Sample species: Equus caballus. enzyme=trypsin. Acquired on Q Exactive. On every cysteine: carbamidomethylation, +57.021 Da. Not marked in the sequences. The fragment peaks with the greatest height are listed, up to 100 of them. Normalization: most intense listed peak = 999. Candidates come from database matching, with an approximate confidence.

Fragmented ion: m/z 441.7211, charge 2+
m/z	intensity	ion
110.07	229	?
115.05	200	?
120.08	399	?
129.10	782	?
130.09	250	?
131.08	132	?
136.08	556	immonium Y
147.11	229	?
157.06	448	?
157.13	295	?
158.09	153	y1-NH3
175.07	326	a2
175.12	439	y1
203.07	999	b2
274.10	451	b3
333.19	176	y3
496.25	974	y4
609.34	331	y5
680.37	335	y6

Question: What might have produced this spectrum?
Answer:
  SDAIYSAR, 0.99